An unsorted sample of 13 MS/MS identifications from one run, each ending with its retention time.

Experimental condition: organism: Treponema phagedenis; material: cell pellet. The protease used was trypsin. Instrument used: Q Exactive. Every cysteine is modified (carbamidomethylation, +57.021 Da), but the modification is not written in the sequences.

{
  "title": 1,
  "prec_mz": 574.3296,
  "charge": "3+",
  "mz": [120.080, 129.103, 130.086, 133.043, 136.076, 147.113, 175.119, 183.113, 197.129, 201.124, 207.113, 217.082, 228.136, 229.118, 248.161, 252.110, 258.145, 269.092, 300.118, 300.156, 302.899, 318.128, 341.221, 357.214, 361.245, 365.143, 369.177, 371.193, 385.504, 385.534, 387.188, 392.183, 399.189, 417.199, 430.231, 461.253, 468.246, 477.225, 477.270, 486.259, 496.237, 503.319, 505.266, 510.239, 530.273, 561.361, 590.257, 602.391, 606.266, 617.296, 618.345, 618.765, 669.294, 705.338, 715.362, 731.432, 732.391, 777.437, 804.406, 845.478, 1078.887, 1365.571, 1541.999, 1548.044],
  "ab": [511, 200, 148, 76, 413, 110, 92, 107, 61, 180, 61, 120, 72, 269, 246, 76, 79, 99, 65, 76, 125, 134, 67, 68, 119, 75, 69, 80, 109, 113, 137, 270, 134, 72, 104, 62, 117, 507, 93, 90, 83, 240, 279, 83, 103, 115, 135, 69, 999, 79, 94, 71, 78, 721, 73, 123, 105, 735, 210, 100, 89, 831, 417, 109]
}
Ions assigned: 147.113 is y1+, 248.161 is y2+, 361.245 is y3+, 561.361 is y5+, 777.437 is y7+, 229.118 is b2+, 392.183 is b3+, 505.266 is b4+, 618.345 is b5+, 732.391 is b6+, 845.478 is b7+, 129.103 is y1-H2O+, 130.086 is y1-NH3+, 715.362 is b6-NH3+, 201.124 is a2+, 477.270 is a4+, 300.118 is internal-SET-H2O, 318.128 is internal-SET, 341.221 is internal-LLN, 417.199 is internal-VSET, 136.076 is imm. Y
Hits:
1. IDYLLNLVSETVITK (confidence 0.99)
Likely also present: HNMILGHESCGEVVEVGSLVK [z=4] - 252.110 is b2+, 496.237 is b4+, 503.319 is y5+, 602.391 is y6+, 731.432 is y7+, 1365.571 is b12+
Retention time: 78.7 min

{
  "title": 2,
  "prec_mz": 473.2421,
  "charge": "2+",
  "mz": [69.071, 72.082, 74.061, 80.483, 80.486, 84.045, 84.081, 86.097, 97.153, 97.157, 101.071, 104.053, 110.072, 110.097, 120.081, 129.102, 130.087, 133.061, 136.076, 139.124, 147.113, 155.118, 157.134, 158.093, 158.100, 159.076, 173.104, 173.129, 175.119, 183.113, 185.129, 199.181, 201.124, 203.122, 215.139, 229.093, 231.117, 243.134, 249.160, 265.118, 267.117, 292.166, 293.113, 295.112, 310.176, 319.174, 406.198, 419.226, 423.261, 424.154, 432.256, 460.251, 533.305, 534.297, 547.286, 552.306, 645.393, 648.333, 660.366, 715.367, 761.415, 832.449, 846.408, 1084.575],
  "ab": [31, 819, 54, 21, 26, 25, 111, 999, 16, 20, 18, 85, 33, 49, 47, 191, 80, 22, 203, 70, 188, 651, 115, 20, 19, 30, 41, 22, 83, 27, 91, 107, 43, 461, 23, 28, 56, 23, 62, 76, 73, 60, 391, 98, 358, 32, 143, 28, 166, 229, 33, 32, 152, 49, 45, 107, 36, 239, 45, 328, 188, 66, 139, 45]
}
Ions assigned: 147.113 is y1+, 310.176 is y2+, 423.261 is y3+, 552.306 is y4+, 715.367 is y5+, 846.408 is y6+, 231.117 is b2+, 129.102 is y1-H2O+, 130.087 is y1-NH3+, 292.166 is y2-H2O+, 534.297 is y4-H2O+, 203.122 is a2+, 215.139 is internal-EI-CO, 243.134 is internal-EI, 265.118 is internal-YE-CO, 267.117 is internal-MY-CO, 293.113 is internal-YE, 295.112 is internal-MY, 406.198 is internal-YEI, 424.154 is internal-MYE, 72.082 is imm. V, 84.045 is imm. E-H2O, 84.081 is imm. K-NH3, 86.097 is imm. L/I, 104.053 is imm. M, 136.076 is imm. Y
Hits:
1. VMYEIYK (confidence 0.99)
Likely also present: LAIDTISGR [z=2] - 175.119 is y1+, 185.129 is b2+, 319.174 is y3+, 432.256 is y4+, 533.305 is y5+, 648.333 is y6+, 761.415 is y7+, 832.449 is y8+
Retention time: 40.4 min

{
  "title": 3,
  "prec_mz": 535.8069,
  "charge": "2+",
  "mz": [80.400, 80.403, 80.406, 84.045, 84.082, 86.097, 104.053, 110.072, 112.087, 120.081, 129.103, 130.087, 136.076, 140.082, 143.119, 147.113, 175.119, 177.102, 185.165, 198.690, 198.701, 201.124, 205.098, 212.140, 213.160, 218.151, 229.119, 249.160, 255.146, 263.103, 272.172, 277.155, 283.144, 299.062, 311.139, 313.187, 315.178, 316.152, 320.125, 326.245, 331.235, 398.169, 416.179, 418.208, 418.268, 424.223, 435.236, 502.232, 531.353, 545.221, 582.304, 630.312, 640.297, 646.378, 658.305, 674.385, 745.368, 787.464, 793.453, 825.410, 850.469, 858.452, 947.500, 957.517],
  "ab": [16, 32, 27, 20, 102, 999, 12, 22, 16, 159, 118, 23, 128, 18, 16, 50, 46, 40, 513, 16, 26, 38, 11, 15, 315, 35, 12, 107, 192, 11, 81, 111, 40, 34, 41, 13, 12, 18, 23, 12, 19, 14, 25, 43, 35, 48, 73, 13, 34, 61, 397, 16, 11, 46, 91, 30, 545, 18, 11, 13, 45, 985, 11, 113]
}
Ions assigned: 175.119 is y1+, 272.172 is y2+, 435.236 is y3+, 582.304 is y4+, 745.368 is y5+, 858.452 is y6+, 957.517 is y7+, 213.160 is b2+, 326.245 is b3+, 255.146 is y2-NH3+, 418.208 is y3-NH3+, 283.144 is y4-NH3++, 185.165 is a2+, 249.160 is internal-LY-CO, 277.155 is internal-LY, 311.139 is internal-YF, 424.223 is internal-LYF, 86.097 is imm. L/I, 112.087 is imm. R-NH3, 120.081 is imm. F, 136.076 is imm. Y
Hits:
1. IVLYFYPR (confidence 0.99)
Likely also present: DGKDEIVGFDISIAK [z=3] - 147.113 is y1+, 218.151 is y2+, 331.235 is y3+, 416.179 is b4+, 418.268 is y4+, 531.353 is y5+, 545.221 is b5+, 646.378 is y6+, 658.305 is b6+, 850.469 is y8+
Retention time: 59.4 min

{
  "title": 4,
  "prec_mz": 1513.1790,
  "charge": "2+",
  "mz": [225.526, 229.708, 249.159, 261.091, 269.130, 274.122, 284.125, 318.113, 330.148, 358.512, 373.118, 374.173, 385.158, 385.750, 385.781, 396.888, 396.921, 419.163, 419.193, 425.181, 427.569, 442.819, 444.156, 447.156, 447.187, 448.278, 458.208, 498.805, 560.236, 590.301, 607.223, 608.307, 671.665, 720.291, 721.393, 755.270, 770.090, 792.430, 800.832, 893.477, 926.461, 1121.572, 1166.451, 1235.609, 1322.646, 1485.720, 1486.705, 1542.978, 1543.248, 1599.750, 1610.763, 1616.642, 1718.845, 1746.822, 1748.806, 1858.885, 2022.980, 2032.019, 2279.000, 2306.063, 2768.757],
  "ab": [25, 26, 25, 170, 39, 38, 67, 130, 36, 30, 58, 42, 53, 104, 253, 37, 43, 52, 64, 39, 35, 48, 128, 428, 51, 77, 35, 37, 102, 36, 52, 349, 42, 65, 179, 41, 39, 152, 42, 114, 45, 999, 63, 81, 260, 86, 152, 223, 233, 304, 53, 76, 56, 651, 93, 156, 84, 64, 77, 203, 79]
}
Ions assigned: 448.278 is y4+, 608.307 is y5+, 721.393 is y6+, 792.430 is y7+, 893.477 is y8+, 1121.572 is y10+, 1235.609 is y11+, 1322.646 is y12+, 1485.720 is y13+, 1599.750 is y14+, 1746.822 is y15+, 2022.980 is y17+, 2306.063 is y20+, 318.113 is b3+, 447.156 is b4+, 560.236 is b5+, 1166.451 is b10+, 590.301 is y5-H2O+, 419.163 is a4+, 261.091 is internal-ME, 274.122 is internal-IC, 284.125 is internal-PDA, 330.148 is internal-PMT, 373.118 is internal-CPD, 374.173 is internal-MEI, 425.181 is internal-FNY, 444.156 is internal-CPDA, 447.187 is internal-PDAY
Hits:
1. DAMEICPDAYIFNYSNPMTAICTTVK (confidence 0.99)
Retention time: 81.9 min

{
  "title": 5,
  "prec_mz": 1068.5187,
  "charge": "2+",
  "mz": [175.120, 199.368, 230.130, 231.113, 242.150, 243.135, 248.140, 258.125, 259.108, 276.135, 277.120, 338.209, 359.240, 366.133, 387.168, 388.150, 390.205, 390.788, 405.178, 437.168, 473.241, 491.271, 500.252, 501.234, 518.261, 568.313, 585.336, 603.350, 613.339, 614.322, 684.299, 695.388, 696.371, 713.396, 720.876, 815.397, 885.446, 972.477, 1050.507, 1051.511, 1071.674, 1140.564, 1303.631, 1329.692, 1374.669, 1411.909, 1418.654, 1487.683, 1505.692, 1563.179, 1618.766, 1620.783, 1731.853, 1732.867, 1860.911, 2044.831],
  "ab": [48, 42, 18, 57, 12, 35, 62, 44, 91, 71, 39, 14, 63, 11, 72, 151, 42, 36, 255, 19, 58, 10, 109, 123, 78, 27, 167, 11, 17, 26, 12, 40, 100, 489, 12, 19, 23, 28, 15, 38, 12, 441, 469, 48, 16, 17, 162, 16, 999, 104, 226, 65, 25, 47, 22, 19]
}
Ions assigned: 175.120 is y1+, 359.240 is y3+, 585.336 is y5+, 713.396 is y6+, 885.446 is y8+, 972.477 is y9+, 1140.564 is y11+, 1303.631 is y12+, 1418.654 is y13+, 1505.692 is y14+, 1618.766 is y15+, 1731.853 is y16+, 1860.911 is y17+, 276.135 is b2+, 405.178 is b3+, 518.261 is b4+, 568.313 is y5-NH3+, 695.388 is y6-H2O+, 696.371 is y6-NH3+, 1051.511 is y10-H2O+, 1487.683 is y14-H2O+, 258.125 is b2-H2O+, 259.108 is b2-NH3+, 387.168 is b3-H2O+, 388.150 is b3-NH3+, 500.252 is b4-H2O+, 501.234 is b4-NH3+, 613.339 is b5-H2O+, 614.322 is b5-NH3+, 815.397 is b7-H2O+, 248.140 is a2+, 243.135 is internal-EL, 277.120 is internal-FE, 366.133 is internal-SDY, 390.205 is internal-FEL, 437.168 is internal-SDYA, 1732.867 is y16+ iso1
Hits:
1. QFELISDYAPSGDQPEAIR (confidence 0.99)
Retention time: 60.9 min

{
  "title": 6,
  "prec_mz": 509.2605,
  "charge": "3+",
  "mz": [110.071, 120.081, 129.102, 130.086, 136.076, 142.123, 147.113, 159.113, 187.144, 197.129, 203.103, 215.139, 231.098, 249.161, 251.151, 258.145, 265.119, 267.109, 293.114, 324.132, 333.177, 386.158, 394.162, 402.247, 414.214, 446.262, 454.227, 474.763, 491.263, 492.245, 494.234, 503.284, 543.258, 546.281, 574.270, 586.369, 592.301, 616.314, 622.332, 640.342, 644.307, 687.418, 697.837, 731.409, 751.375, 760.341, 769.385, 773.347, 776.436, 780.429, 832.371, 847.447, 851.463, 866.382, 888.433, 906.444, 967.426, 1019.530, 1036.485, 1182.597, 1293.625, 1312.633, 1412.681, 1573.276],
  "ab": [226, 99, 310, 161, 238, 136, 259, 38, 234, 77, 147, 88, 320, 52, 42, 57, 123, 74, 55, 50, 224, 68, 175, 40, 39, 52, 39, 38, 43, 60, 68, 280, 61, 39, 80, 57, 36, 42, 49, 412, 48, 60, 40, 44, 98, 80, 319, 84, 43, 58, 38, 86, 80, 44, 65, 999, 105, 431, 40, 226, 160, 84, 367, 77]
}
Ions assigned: 147.113 is y1+, 333.177 is y3+, 446.262 is y4+, 503.284 is y5+, 640.342 is y6+, 769.385 is y7+, 906.444 is y8+, 1019.530 is y9+, 1182.597 is y10+, 1412.681 is y12+, 215.139 is b2+, 129.102 is y1-H2O+, 130.086 is y1-NH3+, 258.145 is y2-H2O+, 622.332 is y6-H2O+, 751.375 is y7-H2O+, 888.433 is y8-H2O+, 1293.625 is y11-H2O+, 697.837 is y12-H2O++, 197.129 is b2-H2O+, 187.144 is a2+, 203.103 is internal-TE-CO, 231.098 is internal-TE, 251.151 is internal-LH, 265.119 is internal-EY-CO, 267.109 is internal-HE, 293.114 is internal-EY, 324.132 is internal-EHG, 394.162 is internal-TEY, 414.214 is internal-YLH, 543.258 is internal-EYLH, 110.071 is imm. H, 136.076 is imm. Y
Hits:
1. ITEYLHEHGIGEK (confidence 0.99)
Retention time: 30.4 min

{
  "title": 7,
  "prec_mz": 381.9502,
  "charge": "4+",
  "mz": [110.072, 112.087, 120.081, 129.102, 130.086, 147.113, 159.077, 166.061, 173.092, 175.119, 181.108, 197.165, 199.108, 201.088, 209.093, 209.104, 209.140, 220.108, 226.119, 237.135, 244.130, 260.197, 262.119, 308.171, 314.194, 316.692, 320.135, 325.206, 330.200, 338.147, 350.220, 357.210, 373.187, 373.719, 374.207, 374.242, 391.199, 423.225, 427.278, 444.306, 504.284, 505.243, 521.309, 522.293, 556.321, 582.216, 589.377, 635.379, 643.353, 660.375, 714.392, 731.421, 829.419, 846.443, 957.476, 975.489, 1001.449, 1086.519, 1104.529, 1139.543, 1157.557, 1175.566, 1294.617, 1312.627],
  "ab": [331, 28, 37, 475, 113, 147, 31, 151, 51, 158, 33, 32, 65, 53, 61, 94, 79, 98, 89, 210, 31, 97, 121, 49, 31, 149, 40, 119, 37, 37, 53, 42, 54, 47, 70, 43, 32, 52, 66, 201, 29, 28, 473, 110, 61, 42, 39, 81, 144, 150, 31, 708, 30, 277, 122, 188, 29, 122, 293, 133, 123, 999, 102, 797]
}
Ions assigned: 175.119 is y1+, 444.306 is y3+, 660.375 is y5+, 731.421 is y6+, 846.443 is y7+, 975.489 is y8+, 1104.529 is y9+, 1175.566 is y10+, 1312.627 is y11+, 350.220 is b3+, 314.194 is y2-NH3+, 427.278 is y3-NH3+, 556.321 is y4-NH3+, 643.353 is y5-NH3+, 714.392 is y6-NH3+, 357.210 is y6-H2O++, 829.419 is y7-NH3+, 957.476 is y8-H2O+, 1086.519 is y9-H2O+, 1157.557 is y10-H2O+, 1294.617 is y11-H2O+, 159.077 is internal-AS, 173.092 is internal-AE-CO, 181.108 is internal-HA-CO, 201.088 is internal-AE, 209.104 is internal-HA, 209.140 is internal-VH-CO, 237.135 is internal-VH, 308.171 is internal-VHA, 320.135 is internal-HAE-H2O, 338.147 is internal-HAE, 110.072 is imm. H, 112.087 is imm. R-NH3
Hits:
1. IVHAEEDASEIRR (confidence 0.99)
Retention time: 23.2 min

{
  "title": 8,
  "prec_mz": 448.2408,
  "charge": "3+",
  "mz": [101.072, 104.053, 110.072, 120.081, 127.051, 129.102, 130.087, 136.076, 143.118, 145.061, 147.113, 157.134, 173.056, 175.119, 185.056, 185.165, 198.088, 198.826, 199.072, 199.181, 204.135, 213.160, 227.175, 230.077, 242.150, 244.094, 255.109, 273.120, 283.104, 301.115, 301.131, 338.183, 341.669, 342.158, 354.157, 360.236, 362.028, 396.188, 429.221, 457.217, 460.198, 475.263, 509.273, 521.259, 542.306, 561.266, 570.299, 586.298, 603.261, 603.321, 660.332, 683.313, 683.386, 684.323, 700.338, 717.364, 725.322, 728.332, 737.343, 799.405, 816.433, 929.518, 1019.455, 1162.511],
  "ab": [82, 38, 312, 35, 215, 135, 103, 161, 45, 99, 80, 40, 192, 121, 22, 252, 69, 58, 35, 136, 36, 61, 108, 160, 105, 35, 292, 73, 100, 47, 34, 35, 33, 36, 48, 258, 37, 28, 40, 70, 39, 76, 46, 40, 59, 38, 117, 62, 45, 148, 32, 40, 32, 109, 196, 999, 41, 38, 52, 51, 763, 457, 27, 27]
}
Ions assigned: 175.119 is y1+, 360.236 is y3+, 475.263 is y4+, 603.321 is y5+, 717.364 is y6+, 816.433 is y7+, 929.518 is y8+, 173.056 is b2+, 230.077 is b3+, 301.115 is b4+, 586.298 is y5-NH3+, 700.338 is y6-NH3+, 799.405 is y7-NH3+, 283.104 is b4-H2O+, 396.188 is b5-H2O+, 509.273 is b6-H2O+, 145.061 is a2+, 273.120 is a4+, 185.165 is internal-LV-CO, 199.181 is internal-IL-CO, 213.160 is internal-LV, 227.175 is internal-IL, 242.150 is internal-GAI, 244.094 is internal-QD, 101.072 is imm. Q
Hits:
1. GDGAILVNQDGKR (confidence 0.99)
Retention time: 25.2 min

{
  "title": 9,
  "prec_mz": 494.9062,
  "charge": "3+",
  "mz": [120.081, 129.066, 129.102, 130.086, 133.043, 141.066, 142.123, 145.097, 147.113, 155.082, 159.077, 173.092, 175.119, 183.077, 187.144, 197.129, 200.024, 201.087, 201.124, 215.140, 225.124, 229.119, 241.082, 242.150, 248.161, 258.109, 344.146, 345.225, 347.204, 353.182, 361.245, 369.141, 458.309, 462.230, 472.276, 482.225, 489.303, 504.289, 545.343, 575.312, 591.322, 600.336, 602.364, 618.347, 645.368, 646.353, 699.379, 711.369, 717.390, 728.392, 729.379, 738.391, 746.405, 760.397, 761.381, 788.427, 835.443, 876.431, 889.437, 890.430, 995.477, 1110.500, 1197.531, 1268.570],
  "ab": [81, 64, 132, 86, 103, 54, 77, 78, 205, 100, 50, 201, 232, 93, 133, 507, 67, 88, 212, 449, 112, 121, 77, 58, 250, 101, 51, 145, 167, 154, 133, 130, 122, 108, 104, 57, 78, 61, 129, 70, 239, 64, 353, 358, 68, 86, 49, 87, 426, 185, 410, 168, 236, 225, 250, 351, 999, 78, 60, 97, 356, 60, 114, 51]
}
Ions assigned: 175.119 is y1+, 504.289 is y4+, 591.322 is y5+, 738.391 is y6+, 835.443 is y7+, 995.477 is y8+, 1110.500 is y9+, 1197.531 is y10+, 1268.570 is y11+, 215.140 is b2+, 197.129 is b2-H2O+, 187.144 is a2+, 120.081 is imm. F, 133.043 is imm. C(cam)
Hits:
1. ITASDCPFSSNKR (confidence 0.99)
Likely also present: ELQEQLTK [z=2] - 147.113 is y1+, 248.161 is y2+, 361.245 is y3+, 489.303 is y4+, 618.347 is y5+, 746.405 is y6+
Retention time: 27.5 min

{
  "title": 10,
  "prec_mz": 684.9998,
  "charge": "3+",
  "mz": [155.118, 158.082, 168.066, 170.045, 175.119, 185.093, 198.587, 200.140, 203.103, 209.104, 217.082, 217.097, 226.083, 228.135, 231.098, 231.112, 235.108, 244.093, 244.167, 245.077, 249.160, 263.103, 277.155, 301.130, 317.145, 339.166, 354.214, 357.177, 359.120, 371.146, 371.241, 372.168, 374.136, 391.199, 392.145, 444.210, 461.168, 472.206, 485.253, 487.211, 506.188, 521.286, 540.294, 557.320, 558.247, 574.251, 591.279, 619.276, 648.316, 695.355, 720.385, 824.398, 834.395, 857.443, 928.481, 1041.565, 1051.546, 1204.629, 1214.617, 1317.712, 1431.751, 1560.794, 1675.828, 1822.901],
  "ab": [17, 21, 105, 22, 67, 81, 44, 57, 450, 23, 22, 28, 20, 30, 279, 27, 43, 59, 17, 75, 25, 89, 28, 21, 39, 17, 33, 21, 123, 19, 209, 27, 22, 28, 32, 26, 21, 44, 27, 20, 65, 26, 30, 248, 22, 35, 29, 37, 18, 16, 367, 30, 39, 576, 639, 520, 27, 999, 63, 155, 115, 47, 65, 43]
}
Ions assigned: 175.119 is y1+, 371.241 is y3+, 557.320 is y4+, 720.385 is y5+, 857.443 is y6+, 928.481 is y7+, 1041.565 is y8+, 521.286 is y8++, 1204.629 is y9+, 1317.712 is y10+, 1431.751 is y11+, 1560.794 is y12+, 1675.828 is y13+, 1822.901 is y14+, 231.098 is b2+, 354.214 is y3-NH3+, 540.294 is y4-NH3+, 203.103 is a2+, 200.140 is internal-NI-CO, 209.104 is internal-AH, 217.082 is internal-DE-CO, 226.083 is internal-EN-H2O, 228.135 is internal-NI, 235.108 is internal-FD-CO, 244.093 is internal-EN, 245.077 is internal-DE, 249.160 is internal-IY-CO, 263.103 is internal-FD, 277.155 is internal-IY, 301.130 is internal-HY, 339.166 is internal-ENI-H2O, 357.177 is internal-ENI, 359.120 is internal-DEN, 372.168 is internal-AHY, 374.136 is internal-EFD-H2O, 391.199 is internal-NIY, 392.145 is internal-EFD, 472.206 is internal-DENI, 485.253 is internal-YLAH, 487.211 is internal-HYW, 506.188 is internal-FDEN, 558.247 is internal-AHYW
Hits:
1. TEFDENIYLAHYWPVR (confidence 0.99)
Retention time: 65.3 min

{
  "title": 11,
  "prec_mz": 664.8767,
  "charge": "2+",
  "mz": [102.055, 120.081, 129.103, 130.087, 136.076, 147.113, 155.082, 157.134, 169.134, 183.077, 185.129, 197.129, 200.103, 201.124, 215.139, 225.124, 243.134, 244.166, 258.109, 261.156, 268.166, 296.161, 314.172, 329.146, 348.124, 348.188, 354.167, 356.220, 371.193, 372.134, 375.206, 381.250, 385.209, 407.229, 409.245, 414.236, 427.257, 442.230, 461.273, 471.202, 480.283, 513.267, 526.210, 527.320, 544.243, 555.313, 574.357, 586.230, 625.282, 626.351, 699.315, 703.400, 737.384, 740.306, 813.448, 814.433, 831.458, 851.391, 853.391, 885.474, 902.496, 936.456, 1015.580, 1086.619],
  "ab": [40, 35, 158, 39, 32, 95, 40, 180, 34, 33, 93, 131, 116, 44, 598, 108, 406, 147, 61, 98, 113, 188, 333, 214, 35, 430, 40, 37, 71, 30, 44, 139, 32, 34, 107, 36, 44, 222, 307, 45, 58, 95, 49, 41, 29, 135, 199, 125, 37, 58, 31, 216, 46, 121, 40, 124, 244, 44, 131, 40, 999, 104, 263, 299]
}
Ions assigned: 147.113 is y1+, 261.156 is y2+, 348.188 is y3+, 461.273 is y4+, 574.357 is y5+, 703.400 is y6+, 831.458 is y7+, 902.496 is y8+, 1015.580 is y9+, 1086.619 is y10+, 243.134 is b2+, 314.172 is b3+, 427.257 is b4+, 626.351 is b6+, 129.103 is y1-H2O+, 130.087 is y1-NH3+, 813.448 is y7-H2O+, 814.433 is y7-NH3+, 407.229 is y7-H2O++, 885.474 is y8-NH3+, 225.124 is b2-H2O+, 296.161 is b3-H2O+, 409.245 is b4-H2O+, 480.283 is b5-H2O+, 737.384 is b7-H2O+, 102.055 is a1+, 215.139 is a2+, 157.134 is internal-LA-CO, 185.129 is internal-LA, 200.103 is internal-AQ, 201.124 is internal-IS, 258.109 is internal-QE, 329.146 is internal-AQE, 356.220 is internal-EII, 371.193 is internal-QEI, 442.230 is internal-IAQE
Hits:
1. ELAIAQEIISNK (confidence 0.99)
Retention time: 55.5 min

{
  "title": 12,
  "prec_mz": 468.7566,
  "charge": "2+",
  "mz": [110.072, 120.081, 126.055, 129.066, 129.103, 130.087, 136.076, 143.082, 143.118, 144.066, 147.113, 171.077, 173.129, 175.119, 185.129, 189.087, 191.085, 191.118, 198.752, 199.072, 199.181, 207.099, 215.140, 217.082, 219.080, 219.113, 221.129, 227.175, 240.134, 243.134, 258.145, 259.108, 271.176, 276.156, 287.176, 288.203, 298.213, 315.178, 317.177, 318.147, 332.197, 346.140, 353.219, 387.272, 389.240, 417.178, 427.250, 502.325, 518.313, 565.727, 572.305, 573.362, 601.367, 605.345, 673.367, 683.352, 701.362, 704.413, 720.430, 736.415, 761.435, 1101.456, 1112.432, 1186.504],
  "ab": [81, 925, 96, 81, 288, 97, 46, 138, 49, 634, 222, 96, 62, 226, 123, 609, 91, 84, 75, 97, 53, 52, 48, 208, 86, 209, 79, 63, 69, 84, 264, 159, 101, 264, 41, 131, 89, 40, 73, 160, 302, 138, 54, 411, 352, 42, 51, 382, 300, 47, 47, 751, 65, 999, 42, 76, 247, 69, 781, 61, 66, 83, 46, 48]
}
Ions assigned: 147.113 is y1+, 276.156 is y2+, 389.240 is y3+, 502.325 is y4+, 573.362 is y5+, 720.430 is y6+, 217.082 is b2+, 129.103 is y1-H2O+, 130.087 is y1-NH3+, 258.145 is y2-H2O+, 199.072 is b2-H2O+, 346.140 is b3-H2O+, 417.178 is b4-H2O+, 189.087 is a2+, 185.129 is internal-AL, 191.118 is internal-FA-CO, 199.181 is internal-LL-CO, 215.140 is internal-LE-CO, 219.113 is internal-FA, 227.175 is internal-LL, 243.134 is internal-LE, 298.213 is internal-ALL, 332.197 is internal-FAL, 120.081 is imm. F
Hits:
1. DTFALLEK (confidence 0.99)
Likely also present: KLESWGVSMVLR [z=3] - 175.119 is y1+, 288.203 is y2+, 387.272 is y3+, 518.313 is y4+, 605.345 is y5+, 701.362 is b6+, 704.413 is y6+, 761.435 is y7+
Retention time: 53.7 min

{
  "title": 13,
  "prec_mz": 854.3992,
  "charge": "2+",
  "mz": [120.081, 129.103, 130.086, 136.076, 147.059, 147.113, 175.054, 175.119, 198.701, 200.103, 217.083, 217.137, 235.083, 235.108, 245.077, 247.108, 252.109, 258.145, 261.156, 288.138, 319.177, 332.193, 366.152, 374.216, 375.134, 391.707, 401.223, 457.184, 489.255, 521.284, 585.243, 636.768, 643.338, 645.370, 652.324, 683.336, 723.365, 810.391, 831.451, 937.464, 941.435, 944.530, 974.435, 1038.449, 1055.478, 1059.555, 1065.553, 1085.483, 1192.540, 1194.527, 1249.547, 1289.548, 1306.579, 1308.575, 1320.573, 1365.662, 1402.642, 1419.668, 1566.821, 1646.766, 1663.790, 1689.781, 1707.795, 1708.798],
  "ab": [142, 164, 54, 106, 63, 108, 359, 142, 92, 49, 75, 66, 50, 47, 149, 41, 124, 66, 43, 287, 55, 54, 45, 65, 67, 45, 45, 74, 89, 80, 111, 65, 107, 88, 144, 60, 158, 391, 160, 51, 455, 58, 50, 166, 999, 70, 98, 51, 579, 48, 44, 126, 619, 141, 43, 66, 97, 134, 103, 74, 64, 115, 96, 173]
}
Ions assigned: 175.119 is y1+, 374.216 is y3+, 521.284 is y4+, 652.324 is y5+, 723.365 is y6+, 810.391 is y7+, 941.435 is y8+, 1055.478 is y9+, 1192.540 is y10+, 1306.579 is y11+, 1419.668 is y12+, 1289.548 is y11-NH3+, 1402.642 is y12-NH3+, 1038.449 is b9-H2O+, 200.103 is internal-AQ, 252.109 is internal-NH, 366.152 is internal-NHN, 120.081 is imm. F
Hits:
1. [Acetyl]-M[Oxidation]VINHNMSAMFAQR (confidence 0.90)
Likely also present: DGFHQIFELSSIANK [z=2] - 147.113 is y1+, 261.156 is y2+, 332.193 is y3+, 457.184 is b4+, 585.243 is b5+, 974.435 is b8+
Retention time: 62.8 min